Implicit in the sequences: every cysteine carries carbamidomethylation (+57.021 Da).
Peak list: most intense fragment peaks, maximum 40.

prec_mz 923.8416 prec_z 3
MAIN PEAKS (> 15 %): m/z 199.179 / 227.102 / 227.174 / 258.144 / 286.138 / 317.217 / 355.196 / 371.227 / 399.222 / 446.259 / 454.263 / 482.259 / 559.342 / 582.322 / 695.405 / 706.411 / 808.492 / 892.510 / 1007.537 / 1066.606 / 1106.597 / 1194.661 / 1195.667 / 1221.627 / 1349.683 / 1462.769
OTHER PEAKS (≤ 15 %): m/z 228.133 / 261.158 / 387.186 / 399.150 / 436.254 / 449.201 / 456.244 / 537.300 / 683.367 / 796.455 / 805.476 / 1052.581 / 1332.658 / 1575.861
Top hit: ILGDITPEKVQILQDVDSVFIEGLK
ID confidence: very strong, 99%
Could also be: none
Mods: none
Elemental formula: C126H209N29O40
Mass error: -6.6 ppm
Cleavages seen: 15 of 24
From protein: GMP synthase [glutamine-hydrolyzing] (guaA, A5FHB4)
Residues: 396-420
Species: Flavobacterium johnsoniae
Order not shown by the fragments: G3-D4, I5-V10, G23-K25
Fragment ions: 199.18 -> a2, 355.20 -> int. PEK, 286.14 -> int. LGD, 399.22 -> b4, 227.17 -> b2, 706.41 -> y6, 892.51 -> y8, 446.26 -> y4, 1007.54 -> y9, 695.41 -> int. PEKVQI, 317.22 -> y3, 1221.63 -> y11, 1462.77 -> y13, 559.34 -> y5, 1106.60 -> y10, 1195.67 -> b11 isotope, 582.32 -> int. PEKVQ, 227.10 -> int. PE, 454.26 -> int. PEKV, 371.23 -> a4, 1349.68 -> y12, 258.14 -> int. EK, 1194.66 -> b11, 1066.61 -> b10, 387.19 -> int. GDIT, 456.24 -> int. TPEK, 1332.66 -> y12-NH3, 1575.86 -> y14, 805.48 -> y7, 261.16 -> int. FI, 228.13 -> int. VQ, 449.20 -> int. DSVF

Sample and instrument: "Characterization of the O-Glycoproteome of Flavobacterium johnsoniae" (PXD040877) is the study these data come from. Taxon: Flavobacterium johnsoniae UW101. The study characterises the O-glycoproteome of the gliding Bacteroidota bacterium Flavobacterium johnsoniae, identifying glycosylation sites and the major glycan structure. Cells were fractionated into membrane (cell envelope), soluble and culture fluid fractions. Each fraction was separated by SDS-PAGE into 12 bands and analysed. Recorded for this sample: strain: UW101; material: soluble fraction; extract: SDS-PAGE gel bands, trypsin digest. Enzymatic digestion was performed using trypsin. The instrument was Orbitrap Fusion Lumos.